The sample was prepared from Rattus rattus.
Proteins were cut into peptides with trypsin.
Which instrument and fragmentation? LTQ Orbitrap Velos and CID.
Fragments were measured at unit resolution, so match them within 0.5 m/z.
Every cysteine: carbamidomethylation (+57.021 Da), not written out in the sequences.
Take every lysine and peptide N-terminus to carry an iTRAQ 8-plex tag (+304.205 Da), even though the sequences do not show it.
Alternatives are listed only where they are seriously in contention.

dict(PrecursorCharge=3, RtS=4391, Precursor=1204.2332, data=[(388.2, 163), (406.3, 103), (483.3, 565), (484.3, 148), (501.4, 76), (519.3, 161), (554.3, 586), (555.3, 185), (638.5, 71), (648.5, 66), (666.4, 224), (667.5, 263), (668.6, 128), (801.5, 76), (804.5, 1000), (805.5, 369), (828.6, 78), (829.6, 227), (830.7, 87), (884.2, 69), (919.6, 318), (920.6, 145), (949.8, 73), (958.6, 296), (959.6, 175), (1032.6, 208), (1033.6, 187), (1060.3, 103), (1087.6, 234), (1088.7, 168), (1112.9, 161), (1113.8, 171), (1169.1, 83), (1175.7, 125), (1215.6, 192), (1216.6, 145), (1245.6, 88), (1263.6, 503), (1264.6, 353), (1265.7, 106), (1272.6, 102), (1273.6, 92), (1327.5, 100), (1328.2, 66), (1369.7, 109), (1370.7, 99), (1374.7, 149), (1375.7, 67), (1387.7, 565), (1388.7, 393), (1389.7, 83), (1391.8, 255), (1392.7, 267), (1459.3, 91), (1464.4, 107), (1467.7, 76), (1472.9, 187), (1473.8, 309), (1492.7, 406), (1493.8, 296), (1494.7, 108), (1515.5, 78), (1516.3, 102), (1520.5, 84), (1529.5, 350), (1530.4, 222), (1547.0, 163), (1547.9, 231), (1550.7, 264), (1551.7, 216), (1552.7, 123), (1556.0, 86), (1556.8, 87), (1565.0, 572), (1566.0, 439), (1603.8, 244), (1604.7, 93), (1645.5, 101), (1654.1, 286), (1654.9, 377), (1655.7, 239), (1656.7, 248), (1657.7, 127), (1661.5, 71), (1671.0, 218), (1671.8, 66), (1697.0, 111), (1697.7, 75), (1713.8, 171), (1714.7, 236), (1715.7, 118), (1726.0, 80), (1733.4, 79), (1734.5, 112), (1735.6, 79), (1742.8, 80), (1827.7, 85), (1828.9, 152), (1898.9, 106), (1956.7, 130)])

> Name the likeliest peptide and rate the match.
TIFYEEQGDYYNQYTQACLDHLAPNPR, 0.99

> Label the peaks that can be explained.
804.5: y7; 554.3: y5; 1565.0: b23++; 483.3: y4; 1387.7: b9; 1263.6: y11; 1492.7: y13; 1388.7: b9 iso1; 805.5: y7 iso1; 1264.6: y11 iso1; 1529.5: b22++; 919.6: y8; 958.6: b5; 1493.8: y13 iso1; 1550.7: b10; 667.5: y6; 1391.8: y12 or y23++; 1087.6: b6; 829.6: b4; 666.4: b3; 1551.7: b10 iso1; 1032.6: y9; 1215.6: b7; 1472.9: b21++; 555.3: y5 iso1; 959.6: b5 iso1; 1713.8: b11; 1088.7: b6 iso1; 1547.0: y25++; 519.3: b2; 1112.9: y18++; 1374.7: y12-NH3; 484.3: y4 iso1; 920.6: y8 iso1; 1216.6: b7 iso1; 668.6: y6 iso1; 1175.7: y10-NH3; 1369.7: b9-H2O; 406.3: b1; 1060.3: b14++; 1272.6: b8; 1327.5: y22++; 1370.7: b9-H2O iso1; 1273.6: b8 iso1; 1245.6: y11-H2O; 830.7: b4 iso1; 1556.0: b23-H2O++; 1827.7: b12; 828.6: y14++; 801.5: a4; 501.4: b2-H2O; 949.8: y16++; 638.5: a3; 1661.5: b25-H2O++; 1375.7: y12-NH3 iso1; 648.5: b3-H2O

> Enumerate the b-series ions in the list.
b1, b2, b3, b4, b5, b6, b7, b8, b9, b10, b11, b12, b14, b21, b22 and b23.

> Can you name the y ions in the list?
y4, y5, y6, y7, y8, y9, y11, y13, y14, y16, y18, y22 and y25.

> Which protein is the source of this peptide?
IQ motif containing GTPase activating protein 3 (Iqgap3, D3ZCS4, Rattus norvegicus), residues 1499 to 1525.

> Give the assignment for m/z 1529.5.
m/z 1529.5 is labelled b22++, which refers to the first 22 residues (TIFYEEQGDYYNQYTQACLDHL), charge 2+.